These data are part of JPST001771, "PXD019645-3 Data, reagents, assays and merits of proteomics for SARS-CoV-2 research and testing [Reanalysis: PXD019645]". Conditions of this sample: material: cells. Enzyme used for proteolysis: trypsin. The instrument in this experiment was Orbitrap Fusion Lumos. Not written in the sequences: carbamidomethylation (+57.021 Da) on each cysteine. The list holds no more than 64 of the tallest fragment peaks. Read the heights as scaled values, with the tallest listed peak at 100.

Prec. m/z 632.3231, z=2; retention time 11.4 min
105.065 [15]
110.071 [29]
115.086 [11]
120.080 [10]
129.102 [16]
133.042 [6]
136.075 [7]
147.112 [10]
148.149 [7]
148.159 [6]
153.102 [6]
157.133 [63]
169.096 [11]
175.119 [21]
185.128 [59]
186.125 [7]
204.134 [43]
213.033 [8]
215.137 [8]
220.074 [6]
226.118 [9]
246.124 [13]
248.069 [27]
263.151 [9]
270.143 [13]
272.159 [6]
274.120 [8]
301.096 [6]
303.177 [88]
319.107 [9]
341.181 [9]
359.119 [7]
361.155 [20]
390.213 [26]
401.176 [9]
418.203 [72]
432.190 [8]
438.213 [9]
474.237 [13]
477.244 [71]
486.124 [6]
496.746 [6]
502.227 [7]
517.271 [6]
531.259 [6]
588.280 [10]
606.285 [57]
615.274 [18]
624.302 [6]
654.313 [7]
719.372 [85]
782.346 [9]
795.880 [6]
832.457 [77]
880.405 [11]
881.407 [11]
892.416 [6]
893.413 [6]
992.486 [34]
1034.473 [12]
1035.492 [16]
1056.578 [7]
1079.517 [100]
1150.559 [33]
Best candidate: IASCLLESWGK
Match confidence: 99%
Calculated mass: 1262.6329 Da
Error: -1.0 ppm
Bond coverage: 10 of 10
Observed mass: 1262.632 Da
Explained peaks: y1 at 147.112; y2 at 204.134; y3 at 390.213; y4 at 477.244; y5 at 606.285; y6 at 719.372; y7 at 832.457; y8 at 992.486; y8++ at 496.746; y9 at 1079.517; y10 at 1150.559; b2 at 185.128; b3 at 272.159; b4 at 432.190; y1-H2O at 129.102; y2-H2O at 186.125; y5-H2O at 588.280; y9-H2O++ at 531.259; a2 at 157.133; int(SC-CO) at 220.074; int(CL-CO) at 246.124; int(SC) at 248.069; int(CL) at 274.120; int(ASC-H2O) at 301.096; int(ASC) at 319.107; int(SCL) at 361.155; int(SCLL) at 474.237; imm(C(cam)) at 133.042